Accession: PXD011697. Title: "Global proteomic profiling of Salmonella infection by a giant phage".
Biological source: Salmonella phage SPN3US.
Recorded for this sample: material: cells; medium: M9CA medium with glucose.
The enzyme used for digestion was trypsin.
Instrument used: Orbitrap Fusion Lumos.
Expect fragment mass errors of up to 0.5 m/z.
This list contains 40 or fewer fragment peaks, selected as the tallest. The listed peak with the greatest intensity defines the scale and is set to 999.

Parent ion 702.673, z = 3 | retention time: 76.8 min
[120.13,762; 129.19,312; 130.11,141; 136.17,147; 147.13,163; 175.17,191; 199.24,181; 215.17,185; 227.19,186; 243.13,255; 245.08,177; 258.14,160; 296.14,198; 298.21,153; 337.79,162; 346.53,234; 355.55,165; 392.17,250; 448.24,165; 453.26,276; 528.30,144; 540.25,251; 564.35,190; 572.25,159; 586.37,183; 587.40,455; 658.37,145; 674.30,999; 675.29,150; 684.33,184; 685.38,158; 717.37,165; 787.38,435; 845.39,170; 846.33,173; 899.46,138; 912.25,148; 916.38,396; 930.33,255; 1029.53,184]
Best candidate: [Delta:H(2)C(2)]-QGLQSC[Carbamidomethyl]TEFLELPEATEK, high, 85%
Modified residues: an acetaldehyde adduct on the N-terminus and carbamidomethylation on C6
Intensity explained: 50%
Bonds covered: 9 of 17
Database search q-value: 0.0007
Neutral mass: 2104.997 Da
Order not shown by the fragments: Q1-Q4, C6-E8, P13-E14, A15-E17
Fragment annotation: 674.30 y6; 120.13 F immonium; 787.38 y7; 916.38 y8; 129.19 y1-H2O; 453.26 b4; 930.33 b8; 540.25 b5; 1029.53 y9; 448.24 y4; 147.13 y1; 337.79 y6++; 258.14 y2-H2O; 675.29 y6 13C; 899.46 y8-NH3